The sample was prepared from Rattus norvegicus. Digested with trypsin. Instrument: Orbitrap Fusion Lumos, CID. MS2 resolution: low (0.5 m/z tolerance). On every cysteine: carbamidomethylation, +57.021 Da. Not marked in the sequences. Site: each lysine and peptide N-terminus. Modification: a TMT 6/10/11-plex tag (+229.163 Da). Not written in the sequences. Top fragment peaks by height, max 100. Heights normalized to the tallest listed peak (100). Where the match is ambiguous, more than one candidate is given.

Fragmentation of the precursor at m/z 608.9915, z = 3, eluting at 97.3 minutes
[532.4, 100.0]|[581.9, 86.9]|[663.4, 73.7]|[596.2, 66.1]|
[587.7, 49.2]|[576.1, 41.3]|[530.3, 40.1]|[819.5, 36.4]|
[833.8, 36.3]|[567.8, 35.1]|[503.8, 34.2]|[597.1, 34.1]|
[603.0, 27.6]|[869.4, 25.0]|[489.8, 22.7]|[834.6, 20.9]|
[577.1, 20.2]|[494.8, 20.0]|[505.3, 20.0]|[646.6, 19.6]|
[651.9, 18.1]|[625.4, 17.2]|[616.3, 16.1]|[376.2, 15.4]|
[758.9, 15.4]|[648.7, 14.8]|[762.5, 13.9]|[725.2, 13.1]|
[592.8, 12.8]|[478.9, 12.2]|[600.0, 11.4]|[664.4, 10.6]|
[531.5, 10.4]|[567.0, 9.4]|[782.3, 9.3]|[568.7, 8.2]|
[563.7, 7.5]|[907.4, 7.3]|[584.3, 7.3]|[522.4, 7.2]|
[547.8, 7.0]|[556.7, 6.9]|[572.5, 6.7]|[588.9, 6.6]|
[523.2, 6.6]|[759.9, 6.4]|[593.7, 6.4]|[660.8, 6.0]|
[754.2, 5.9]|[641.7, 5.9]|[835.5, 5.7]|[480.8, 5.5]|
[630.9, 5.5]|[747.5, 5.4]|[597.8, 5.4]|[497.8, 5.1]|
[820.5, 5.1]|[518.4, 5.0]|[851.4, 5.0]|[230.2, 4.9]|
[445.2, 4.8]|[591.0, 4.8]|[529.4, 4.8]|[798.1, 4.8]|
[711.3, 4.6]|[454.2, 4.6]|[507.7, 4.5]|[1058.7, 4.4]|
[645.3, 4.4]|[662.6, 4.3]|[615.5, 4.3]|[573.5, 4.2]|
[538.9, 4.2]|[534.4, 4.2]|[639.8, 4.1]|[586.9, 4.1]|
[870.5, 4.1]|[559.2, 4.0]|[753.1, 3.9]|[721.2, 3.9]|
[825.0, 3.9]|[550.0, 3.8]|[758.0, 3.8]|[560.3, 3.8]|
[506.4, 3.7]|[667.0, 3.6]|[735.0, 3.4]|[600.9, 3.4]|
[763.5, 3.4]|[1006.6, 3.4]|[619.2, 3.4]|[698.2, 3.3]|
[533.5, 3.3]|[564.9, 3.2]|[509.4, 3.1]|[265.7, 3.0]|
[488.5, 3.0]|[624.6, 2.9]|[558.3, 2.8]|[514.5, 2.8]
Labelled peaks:
376.2 y1
505.3 y2
576.1 y3
663.4 y4
762.5 y5
819.5 y6
478.9 y7^2
782.3 b5
869.4 b6
503.8 b7^2
532.4 b8^2
581.9 b9^2
625.4 b10^2
660.8 b11^2
558.3 y3-H2O
851.4 b6-H2O
494.8 b7-H2O^2
616.3 b10-H2O^2
651.9 b11-H2O^2
725.2 b12^2 or y12^2
603.0 precursor-H2O^3
506.4 y2 isotope
577.1 y3 isotope
664.4 y4 isotope
763.5 y5 isotope
820.5 y6 isotope
870.5 b6 isotope
Call: FGQGYSHGVSAEK - confident, 99%
Formula: C76[13C]8H127N19[15N]2O24; Calculated monoisotopic mass: 1823.9572 Da; Explained intensity: 49%; Backbone bonds with an ion: 8 of 12; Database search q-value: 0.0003; From protein: Saccharopine dehydrogenase-like oxidoreductase (Sccpdh, Q6AY30); Stretches of unproven order: F1-Y5